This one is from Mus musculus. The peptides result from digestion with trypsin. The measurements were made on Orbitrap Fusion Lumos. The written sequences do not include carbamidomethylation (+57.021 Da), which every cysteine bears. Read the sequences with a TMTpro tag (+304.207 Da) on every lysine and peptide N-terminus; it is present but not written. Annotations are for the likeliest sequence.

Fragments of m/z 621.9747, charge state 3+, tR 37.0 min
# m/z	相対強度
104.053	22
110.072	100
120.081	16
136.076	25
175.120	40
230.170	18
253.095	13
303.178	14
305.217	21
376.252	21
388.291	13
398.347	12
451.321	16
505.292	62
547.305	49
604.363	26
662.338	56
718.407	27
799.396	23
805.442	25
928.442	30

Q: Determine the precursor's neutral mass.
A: Neutral mass = 3 × (m/z − 1.00728) = 1862.902 Da.

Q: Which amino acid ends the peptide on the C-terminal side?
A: Arginine (R)

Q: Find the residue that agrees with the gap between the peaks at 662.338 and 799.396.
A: With a residue mass of 137.059, histidine (H) matches the gap of 137.058.

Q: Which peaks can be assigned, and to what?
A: 175.120 [y_1]; 303.178 [y_2]; 547.305 [y_4]; 662.338 [y_5]; 799.396 [y_6]; 928.442 [y_7]; 376.252 [b_1]; 505.292 [b_2]; 604.363 [b_3]; 718.407 [b_4]; 805.442 [b_5]; 253.095 [HD internal]; 104.053 [imm M]; 110.072 [imm H]; 305.217 [cleaved tag]

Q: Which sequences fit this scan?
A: AEVNSMEHDLMQR [99%]